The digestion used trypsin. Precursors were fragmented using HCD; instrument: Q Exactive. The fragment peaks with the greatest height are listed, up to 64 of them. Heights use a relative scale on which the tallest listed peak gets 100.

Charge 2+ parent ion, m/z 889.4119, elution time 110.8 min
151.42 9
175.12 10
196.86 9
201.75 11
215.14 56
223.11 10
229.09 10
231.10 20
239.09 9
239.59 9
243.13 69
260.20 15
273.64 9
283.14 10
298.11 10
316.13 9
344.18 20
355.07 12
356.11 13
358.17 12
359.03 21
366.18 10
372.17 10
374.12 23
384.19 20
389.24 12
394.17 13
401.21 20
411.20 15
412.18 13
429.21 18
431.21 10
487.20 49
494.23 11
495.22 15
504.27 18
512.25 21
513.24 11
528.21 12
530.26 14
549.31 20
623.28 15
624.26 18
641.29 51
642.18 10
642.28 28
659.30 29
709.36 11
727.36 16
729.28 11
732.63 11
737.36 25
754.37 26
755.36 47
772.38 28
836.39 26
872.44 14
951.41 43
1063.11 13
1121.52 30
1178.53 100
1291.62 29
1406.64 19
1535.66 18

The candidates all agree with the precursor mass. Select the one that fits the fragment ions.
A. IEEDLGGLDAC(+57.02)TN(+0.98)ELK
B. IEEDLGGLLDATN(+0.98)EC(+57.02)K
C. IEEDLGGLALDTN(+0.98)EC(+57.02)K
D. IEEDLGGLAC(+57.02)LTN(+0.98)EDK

Candidate A.

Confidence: confident
Ion assignments:
215.14 a2+
243.13 b2+
260.20 y2+
344.18 a3+
356.11 EED-H2O internal
372.17 b3+
374.12 EED internal
389.24 y3+
487.20 b4+
504.27 y4+
836.39 y7+
951.41 y8+
1121.52 y10+
1178.53 y11+
1291.62 y12+
1406.64 y13+
1535.66 y14+